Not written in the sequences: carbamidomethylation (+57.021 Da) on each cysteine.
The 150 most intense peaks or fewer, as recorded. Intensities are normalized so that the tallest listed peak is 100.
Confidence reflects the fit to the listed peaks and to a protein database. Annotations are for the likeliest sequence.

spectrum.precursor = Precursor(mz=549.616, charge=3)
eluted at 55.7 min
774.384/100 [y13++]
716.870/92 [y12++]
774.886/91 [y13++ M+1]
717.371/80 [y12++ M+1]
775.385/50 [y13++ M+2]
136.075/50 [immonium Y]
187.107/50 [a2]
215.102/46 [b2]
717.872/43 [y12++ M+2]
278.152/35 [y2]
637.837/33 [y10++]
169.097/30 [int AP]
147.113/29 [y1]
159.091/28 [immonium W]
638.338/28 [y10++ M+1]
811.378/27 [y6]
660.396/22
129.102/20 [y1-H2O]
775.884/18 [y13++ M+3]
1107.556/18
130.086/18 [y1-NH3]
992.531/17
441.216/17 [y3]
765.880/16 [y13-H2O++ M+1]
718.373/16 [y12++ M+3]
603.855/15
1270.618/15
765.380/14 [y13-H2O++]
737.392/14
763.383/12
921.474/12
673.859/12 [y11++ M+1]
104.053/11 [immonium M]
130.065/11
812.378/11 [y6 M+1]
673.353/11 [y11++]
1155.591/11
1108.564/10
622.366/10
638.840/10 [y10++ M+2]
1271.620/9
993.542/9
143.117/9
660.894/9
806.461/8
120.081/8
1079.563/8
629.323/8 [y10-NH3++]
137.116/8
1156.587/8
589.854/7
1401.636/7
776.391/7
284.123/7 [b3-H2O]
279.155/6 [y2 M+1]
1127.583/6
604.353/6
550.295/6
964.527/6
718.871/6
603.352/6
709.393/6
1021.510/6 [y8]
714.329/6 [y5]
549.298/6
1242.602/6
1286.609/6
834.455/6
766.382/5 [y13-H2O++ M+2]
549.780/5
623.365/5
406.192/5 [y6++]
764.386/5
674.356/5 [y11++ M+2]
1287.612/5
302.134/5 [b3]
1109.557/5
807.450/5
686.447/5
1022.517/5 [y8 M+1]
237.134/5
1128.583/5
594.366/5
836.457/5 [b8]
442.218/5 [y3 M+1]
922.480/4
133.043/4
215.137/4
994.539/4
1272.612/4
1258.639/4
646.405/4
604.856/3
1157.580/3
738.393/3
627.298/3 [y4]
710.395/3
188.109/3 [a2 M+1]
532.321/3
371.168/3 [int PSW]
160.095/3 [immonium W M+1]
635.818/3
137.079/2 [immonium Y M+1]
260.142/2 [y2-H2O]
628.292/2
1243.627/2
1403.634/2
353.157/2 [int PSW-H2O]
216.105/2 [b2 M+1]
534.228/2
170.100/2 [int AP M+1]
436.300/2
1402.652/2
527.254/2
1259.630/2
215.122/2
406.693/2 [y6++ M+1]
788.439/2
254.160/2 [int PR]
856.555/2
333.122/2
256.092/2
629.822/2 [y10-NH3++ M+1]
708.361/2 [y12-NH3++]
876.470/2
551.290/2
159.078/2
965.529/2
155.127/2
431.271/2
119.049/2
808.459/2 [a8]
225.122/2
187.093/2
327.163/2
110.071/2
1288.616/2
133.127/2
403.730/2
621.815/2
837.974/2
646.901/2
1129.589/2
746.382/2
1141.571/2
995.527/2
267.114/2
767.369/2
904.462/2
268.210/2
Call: VDSAPRPIPSWYMK [0.99]
Modified residues: none
Formula: C76H115N19O20S
Monoisotopic mass: 1645.8286 Da
Matched intensity: 69%
From protein: Msx2-interacting protein (SPEN, Q96T58)
Protein positions: 1483-1496
Species: Homo sapiens
Measured neutral mass: 1645.826 Da

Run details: Sampled organism(s): Homo sapiens. Sample details: extract: whole proteome; method: triplex SILAC (light/medium/heavy), basic reversed-phase fractionation, Q Exactive; silac mix: light lenalidomide 1 uM, medium lenalidomide 10 uM, heavy DMSO; fraction: 12. Proteins were subjected to digestion with trypsin. Method used for fragmentation: HCD.